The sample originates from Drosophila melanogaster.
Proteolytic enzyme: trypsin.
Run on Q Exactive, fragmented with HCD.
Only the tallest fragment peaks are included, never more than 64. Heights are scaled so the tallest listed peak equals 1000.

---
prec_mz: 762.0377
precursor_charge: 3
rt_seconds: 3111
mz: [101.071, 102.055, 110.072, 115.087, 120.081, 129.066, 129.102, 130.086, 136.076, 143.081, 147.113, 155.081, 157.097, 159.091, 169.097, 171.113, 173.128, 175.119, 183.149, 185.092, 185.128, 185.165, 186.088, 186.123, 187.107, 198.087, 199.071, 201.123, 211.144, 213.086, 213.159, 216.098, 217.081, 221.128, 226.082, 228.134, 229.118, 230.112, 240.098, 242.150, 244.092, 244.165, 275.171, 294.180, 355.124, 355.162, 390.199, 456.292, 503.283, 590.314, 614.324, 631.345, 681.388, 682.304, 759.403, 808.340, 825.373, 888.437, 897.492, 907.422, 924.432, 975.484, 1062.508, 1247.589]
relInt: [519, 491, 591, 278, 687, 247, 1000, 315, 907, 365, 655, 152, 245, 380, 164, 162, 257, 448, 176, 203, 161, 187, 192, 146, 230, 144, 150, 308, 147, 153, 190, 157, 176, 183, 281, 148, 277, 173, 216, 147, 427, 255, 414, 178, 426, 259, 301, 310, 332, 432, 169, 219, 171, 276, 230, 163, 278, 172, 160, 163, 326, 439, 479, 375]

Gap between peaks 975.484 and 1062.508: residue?
The gap comes to 87.024. The residue that fits is serine (S), residue mass 87.032.

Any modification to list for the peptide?
No, there is none to report.

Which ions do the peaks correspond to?
imm. Q (101.071), imm. E (102.055), a2+ (115.087), y1-H2O+ (129.102), y1-NH3+ (130.086), b2+ (143.081), y1+ (147.113), y2-NH3+ (201.123), DGA internal (244.092), y3+ (275.171), y4+ (390.199), y5+ (503.283), y6-NH3+ (614.324), y6+ (631.345), y7+ (759.403), b9-NH3+ (808.340), b9+ (825.373), y8+ (888.437), b10-NH3+ (907.422), b10+ (924.432), y9+ (975.484), y10+ (1062.508), y12+ (1247.589)

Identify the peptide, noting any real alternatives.
* AAEGNDGPIVLGQSSEQQLDGAK	99%

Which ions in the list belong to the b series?
b2, b9 and b10.

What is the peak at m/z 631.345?
m/z 631.345 is assigned as y6+, that is, the last 6 residues (QLDGAK), charge 1+.